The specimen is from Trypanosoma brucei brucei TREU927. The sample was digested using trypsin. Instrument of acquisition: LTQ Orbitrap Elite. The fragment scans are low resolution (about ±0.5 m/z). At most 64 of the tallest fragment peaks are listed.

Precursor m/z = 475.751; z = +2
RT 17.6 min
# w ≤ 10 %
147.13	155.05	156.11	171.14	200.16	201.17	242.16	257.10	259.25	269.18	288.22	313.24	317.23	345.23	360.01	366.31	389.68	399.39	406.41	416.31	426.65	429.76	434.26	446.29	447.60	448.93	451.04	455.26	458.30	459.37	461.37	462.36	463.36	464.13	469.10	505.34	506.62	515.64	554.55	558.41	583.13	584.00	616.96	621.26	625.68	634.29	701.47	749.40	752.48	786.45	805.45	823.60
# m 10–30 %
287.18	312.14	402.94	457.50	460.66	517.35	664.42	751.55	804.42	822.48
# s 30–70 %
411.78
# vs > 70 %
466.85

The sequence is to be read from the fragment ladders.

The precursor's neutral mass is 949.487 Da, given m/z 475.751 and charge 2+.

The y series goes from the C-terminus, and its starting value is water plus a proton (19.018):
y1 147.13: +128.11 = K/Q
y3 317.23: +170.10 = possibly A + V, or G + L/I (order not shown)
y4 446.29: +129.06 = E
y5 517.35: +71.06 = A
y6 664.42: +147.07 = F
y7 751.55: +87.13 = S
y8 822.48: +70.93 = A
Between the last y ion and the whole peptide (MH+): 128.01 = possibly K/Q, or A + G (order not shown)

b series, N-terminal end first, starting from the mass of a proton (1.007):
b ion 200.16: +199.15 = possibly A + K/Q (order not shown)
b ion 287.18: +87.02 = S
b ion 434.26: +147.08 = F
b ion 505.34: +71.08 = A
b ion 634.29: +128.95 = E
b ion 804.42: +170.13 = possibly A + V, or G + L/I (order not shown)
Interval from the last b ion to the full peptide (MH+ less H2O): 128.06 = K/Q

Sequence with mass gaps: [128.01]ASFAE[170.13](K/Q).

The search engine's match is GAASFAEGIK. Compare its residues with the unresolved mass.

GA accounts for the 128.01 gap (calc. 128.059).
GI accounts for the 170.13 gap (calc. 170.106).
Its calculated mass is 949.487 Da, and the precursor gives 949.487.

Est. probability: 99%
Ions assigned: 147.13 -> y1 +K, 317.23 -> y3 +GI, 446.29 -> y4 +E, 517.35 -> y5 +A, 664.42 -> y6 +F, 751.55 -> y7 +S, 822.48 -> y8 +A, 411.78 -> y8^2+, 200.16 -> b3 +GAA, 287.18 -> b4 +S, 434.26 -> b5 +F, 505.34 -> b6 +A, 634.29 -> b7 +E, 804.42 -> b9 +GI, 402.94 -> y8-18^2+, 269.18 -> b4-18, 416.31 -> b5-18, 786.45 -> b9-18, 466.85 -> precursor-18^2+, 752.48 -> y7 isotope, 823.60 -> y8 isotope